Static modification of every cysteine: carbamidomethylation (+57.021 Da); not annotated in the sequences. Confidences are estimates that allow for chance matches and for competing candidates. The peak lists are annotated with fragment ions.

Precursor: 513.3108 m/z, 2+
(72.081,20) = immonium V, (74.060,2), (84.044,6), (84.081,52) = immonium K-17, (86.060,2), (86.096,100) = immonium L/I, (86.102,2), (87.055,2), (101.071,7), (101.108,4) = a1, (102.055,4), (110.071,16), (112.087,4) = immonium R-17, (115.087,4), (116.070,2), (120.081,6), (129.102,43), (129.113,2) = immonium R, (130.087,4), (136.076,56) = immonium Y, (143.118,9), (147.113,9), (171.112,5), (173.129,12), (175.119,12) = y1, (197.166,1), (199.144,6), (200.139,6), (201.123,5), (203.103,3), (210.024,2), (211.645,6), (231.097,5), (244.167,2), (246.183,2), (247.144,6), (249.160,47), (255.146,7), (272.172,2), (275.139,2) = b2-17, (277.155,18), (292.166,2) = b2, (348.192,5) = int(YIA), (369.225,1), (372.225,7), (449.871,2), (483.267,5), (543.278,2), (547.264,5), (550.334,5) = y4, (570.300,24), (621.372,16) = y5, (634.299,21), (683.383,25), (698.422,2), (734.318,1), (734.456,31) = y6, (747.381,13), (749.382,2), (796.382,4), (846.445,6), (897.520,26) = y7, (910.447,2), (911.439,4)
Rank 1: KYIAYLVR [98%]
PTMs: none
Monoisotopic mass: 1024.6070 Da
Mass error: +0.1 ppm
Cleavages seen: 5 of 7
From protein: Collagen alpha-3(VI) chain (COL6A3, P12111)
Position in protein: 2640-2647
Measured neutral mass: 1024.607 Da

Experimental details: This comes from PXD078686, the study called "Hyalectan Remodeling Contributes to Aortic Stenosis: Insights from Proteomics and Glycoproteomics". This one is from Homo sapiens. Human aortic valve leaflets from heart transplant donors (controls) and from patients with calcific aortic valve disease, the latter split into noncalcified and calcified regions, were profiled by extracellular matrix proteomics to study hyalectan remodelling. This dataset holds the guanidine hydrochloride (core matrisome) extracts. Sample conditions: material: aortic valve leaflet; extract: 4 M guanidine hydrochloride extract (core matrisome), deglycosylated. The protein sample was treated with trypsin for digestion. Data were collected with HCD fragmentation on Q Exactive HF.